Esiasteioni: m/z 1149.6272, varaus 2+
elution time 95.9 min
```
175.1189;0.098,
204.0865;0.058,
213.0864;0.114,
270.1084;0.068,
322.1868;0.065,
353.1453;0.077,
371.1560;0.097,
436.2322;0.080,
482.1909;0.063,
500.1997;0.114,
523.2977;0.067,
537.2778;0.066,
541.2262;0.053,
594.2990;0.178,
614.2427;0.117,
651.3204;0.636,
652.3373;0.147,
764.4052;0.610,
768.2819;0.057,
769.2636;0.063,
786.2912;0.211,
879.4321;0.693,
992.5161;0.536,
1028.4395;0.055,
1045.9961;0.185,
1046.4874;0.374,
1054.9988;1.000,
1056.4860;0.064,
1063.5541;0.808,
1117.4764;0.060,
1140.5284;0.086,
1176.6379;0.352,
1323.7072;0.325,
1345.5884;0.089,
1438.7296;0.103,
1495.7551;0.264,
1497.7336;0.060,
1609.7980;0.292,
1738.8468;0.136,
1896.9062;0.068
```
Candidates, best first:
* GPLIQAEDTALHLAPVSIPEAR, probability 45%
* ADAAAPPPPFVRVASSLFLGSAR isolated at M+1, probability 15%
More than one sequence is compatible with the scan.
Neutral mass: 2297.240 Da
Explained peaks (best match): y1 at 175.1189; b15++ at 764.4052
Probably mixed in: STPDGTENGDFLALDLGGTNFR/2 at m/z 1149.04, with y2 at 322.1868; y3 at 436.2322; y4 at 537.2778; y5 at 594.2990; y6 at 651.3204; y8 at 879.4321; y9 at 992.5161; y10 at 1063.5541; y11 at 1176.6379; y12 at 1323.7072; y13 at 1438.7296; y14 at 1495.7551; y15 at 1609.7980; y16 at 1738.8468; y18 at 1896.9062

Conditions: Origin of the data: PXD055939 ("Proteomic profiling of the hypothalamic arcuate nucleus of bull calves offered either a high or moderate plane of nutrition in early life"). The biological material was derived from Bos taurus. Experimental condition: material: hypothalamic arcuate nucleus. The protease here was trypsin. Data were collected with HCD fragmentation on Q Exactive HF.